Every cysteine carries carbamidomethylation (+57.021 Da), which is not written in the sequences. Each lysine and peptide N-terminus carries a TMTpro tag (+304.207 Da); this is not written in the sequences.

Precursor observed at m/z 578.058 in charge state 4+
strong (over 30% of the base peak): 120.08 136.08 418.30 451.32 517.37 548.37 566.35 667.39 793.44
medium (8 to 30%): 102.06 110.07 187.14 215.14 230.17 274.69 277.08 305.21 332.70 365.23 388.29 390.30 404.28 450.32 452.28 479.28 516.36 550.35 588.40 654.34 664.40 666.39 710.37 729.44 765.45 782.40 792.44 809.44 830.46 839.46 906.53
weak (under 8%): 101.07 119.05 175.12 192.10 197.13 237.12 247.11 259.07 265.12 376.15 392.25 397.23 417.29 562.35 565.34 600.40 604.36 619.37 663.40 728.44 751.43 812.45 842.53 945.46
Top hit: FSDQYTLTIDSADPK
Certainty: 0.99
Alternatives: none in contention
Modifications: only the fixed ones
Chemical formula: C91[13C]14H163N19[15N]4O34
Matched intensity: 34%
Backbone bonds with an ion: 7 of 14
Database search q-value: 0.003
Fragment matches:
y1: 451.32
y2: 548.37
y2(2+): 274.69
y3: 663.40
b1: 452.28
b3: 654.34
b4: 782.40
b5: 945.46
Imm-Q: 101.07
Imm-F: 120.08
Imm-Y: 136.08
tag ion: 305.21

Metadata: This one is from Arabidopsis thaliana. The sample: material: seedlings; medium: MS solid medium. The digestion used trypsin. The instrument in this experiment was Q Exactive HF; ions were fragmented by HCD.